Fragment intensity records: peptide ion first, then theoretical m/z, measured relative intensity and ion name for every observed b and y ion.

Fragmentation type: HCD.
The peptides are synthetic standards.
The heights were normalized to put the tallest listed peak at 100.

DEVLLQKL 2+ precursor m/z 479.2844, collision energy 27
132.102	3	y1
245.077	100	b2
260.197	28	y2
307.715	2	y5²⁺
344.145	37	b3
357.250	3	y6²⁺
388.255	14	y3
457.229	11	b4
501.340	34	y4
570.313	3	b5
614.424	52	y5
713.492	34	y6

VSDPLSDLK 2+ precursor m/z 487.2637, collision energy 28
147.113	3	y1
187.108	28	b2
260.197	13	y2
302.135	11	b3
336.700	18	y6²⁺
375.224	3	y3
394.213	9	y7²⁺
462.256	10	y4
575.340	7	y5
672.393	100	y6
714.330	2	b7
787.420	62	y7
874.452	77	y8

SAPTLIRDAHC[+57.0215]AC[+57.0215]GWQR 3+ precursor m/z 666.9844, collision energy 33
159.076	11	b2
175.119	10	y1
303.178	2	y2
389.177	2	y6²⁺
469.192	5	y7²⁺
489.257	4	y3
531.788	2	b10²⁺
537.721	10	y8²⁺
546.278	14	y4
573.240	17	y9²⁺
706.309	23	y5
708.804	7	y11²⁺
739.446	2	b7
755.848	2	b14²⁺
765.346	23	y12²⁺
777.346	32	y6
821.888	38	y13²⁺
854.473	12	b8
872.412	60	y14²⁺
912.917	10	b16²⁺
920.938	100	y15²⁺
925.510	6	b9
937.377	44	y7
1062.569	2	b10
1074.436	4	y8
1145.473	4	y9
1260.500	1	y10

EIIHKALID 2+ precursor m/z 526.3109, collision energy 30
134.045	18	y1
243.134	83	b2
247.129	68	y2
348.706	57	y6²⁺
356.218	5	b3
360.213	3	y3
403.250	17	b7²⁺
405.248	100	y7²⁺
431.250	2	y4
459.792	23	b8²⁺
461.790	17	y8²⁺
493.277	15	b4
559.345	53	y5
621.372	12	b5
692.409	30	b6
696.404	87	y6
805.493	63	b7
809.488	53	y7
918.577	3	b8

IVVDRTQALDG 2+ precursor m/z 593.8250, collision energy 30
191.066	38	y2
213.160	66	b2
304.150	9	y3
312.228	3	b3
375.187	2	y4
406.735	8	b7²⁺
442.253	12	b8²⁺
498.795	1	b9²⁺
556.309	2	b10²⁺
583.356	4	b5
684.404	3	b6
760.395	4	y7
812.462	15	b7
875.422	17	y8
883.500	55	b8
974.490	100	y9
996.584	22	b9
1073.559	13	y10

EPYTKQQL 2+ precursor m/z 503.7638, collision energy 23
132.102	67	y1
227.103	6	b2
260.160	29	y2
388.219	21	y3
390.166	2	b3
390.716	65	y6²⁺
438.217	3	b7²⁺
439.243	33	y7²⁺
491.214	1	b4
516.314	79	y4
617.362	100	y5
619.309	3	b5
747.367	12	b6
780.425	67	y6
875.426	4	b7

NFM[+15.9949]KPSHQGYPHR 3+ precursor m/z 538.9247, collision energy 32
175.119	26	y1
205.119	6	y3²⁺
262.119	13	b2
312.178	3	y2
379.191	5	y6²⁺
409.154	6	b3
409.231	45	y3
429.700	2	b7²⁺
447.720	20	y7²⁺
491.236	12	y8²⁺
493.729	5	b8²⁺
522.240	3	b9²⁺
539.763	100	y9²⁺
572.294	9	y4
603.810	32	y10²⁺
629.315	63	y5
677.328	36	y11²⁺
721.334	2	b6
750.862	8	y12²⁺
757.374	34	y6
858.393	5	b7
894.433	5	y7
981.465	6	y8
1078.518	20	y9

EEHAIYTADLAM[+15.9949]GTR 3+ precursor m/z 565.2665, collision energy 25
175.119	5	y1
240.615	5	y4²⁺
276.134	16	y5²⁺
276.167	3	y2
332.676	16	y6²⁺
333.188	25	y3
390.189	10	y7²⁺
396.151	3	b3
422.695	5	b7²⁺
425.708	5	y8²⁺
458.214	5	b8²⁺
467.188	8	b4
480.223	52	y4
515.727	30	b9²⁺
551.261	100	y5
572.269	10	b10²⁺
580.273	15	b5
607.788	3	b11²⁺
664.345	26	y6
681.306	2	b12²⁺
743.336	20	b6
779.372	41	y7
844.384	11	b7
850.409	15	y8
915.421	8	b8
951.456	3	y9
1030.448	56	b9
1143.532	5	b10
1214.569	2	b11

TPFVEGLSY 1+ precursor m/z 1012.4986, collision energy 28
182.081	1	y1
199.108	15	b2
269.113	14	y2
346.176	97	b3
382.197	3	y3
439.219	3	y4
445.245	97	b4
568.261	15	y5
574.287	100	b5
631.309	80	b6
667.330	15	y6
744.393	89	b7
814.398	5	y7
831.425	35	b8
911.451	11	y8